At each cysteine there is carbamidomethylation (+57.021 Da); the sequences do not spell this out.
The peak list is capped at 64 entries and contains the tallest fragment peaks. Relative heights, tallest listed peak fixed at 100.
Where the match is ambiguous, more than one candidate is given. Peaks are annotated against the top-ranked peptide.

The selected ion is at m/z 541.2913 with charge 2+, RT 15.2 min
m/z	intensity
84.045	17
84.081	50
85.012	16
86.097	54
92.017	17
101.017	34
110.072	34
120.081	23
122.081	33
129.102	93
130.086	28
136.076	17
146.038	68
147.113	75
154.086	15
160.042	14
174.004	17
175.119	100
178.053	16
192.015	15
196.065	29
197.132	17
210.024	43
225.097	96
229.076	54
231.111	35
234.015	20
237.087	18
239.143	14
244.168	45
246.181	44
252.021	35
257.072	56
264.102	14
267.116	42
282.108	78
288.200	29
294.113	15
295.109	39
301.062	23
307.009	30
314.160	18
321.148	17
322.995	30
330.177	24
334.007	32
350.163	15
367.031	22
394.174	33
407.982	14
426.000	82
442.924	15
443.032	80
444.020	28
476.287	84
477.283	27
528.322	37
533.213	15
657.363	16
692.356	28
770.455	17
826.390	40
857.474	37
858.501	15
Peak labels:
y1 +R	175.119
y5	528.322
y6 +E	657.363
y7 +L	770.455
y8 +S	857.474
b2 +SH	225.097
b3-H2O	294.113
Imm-E-H2O	84.045
Imm-K-NH3	84.081
Imm-L/I	86.097
Imm-H	110.072
Likeliest peptide: SHSLEAPGKR
Probability correct: 99%
PTMs: none
Formula: C45H76N16O15
Monoisotopic mass: 1080.5676 Da
Mass error: +0.4 ppm
Backbone bonds with an ion: 5 of 9
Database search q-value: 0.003
From protein: Disks large-associated protein 3 (Dlgap3, Q6PFD5)
Protein positions: 183-192
Taxon: Mus musculus
Measured neutral mass: 1080.568 Da

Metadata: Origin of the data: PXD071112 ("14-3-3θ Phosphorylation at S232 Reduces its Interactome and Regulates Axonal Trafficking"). Taxonomy: Mus musculus. Sample conditions: material: cerebral cortex; genotype: 14-3-3θ S232A knock-in; sex: male; time: 3 months of age; extract: anti-14-3-3θ immunoprecipitation. Cleaved with trypsin. The fragmentation method was HCD, and the measurements were made on LTQ Orbitrap Velos.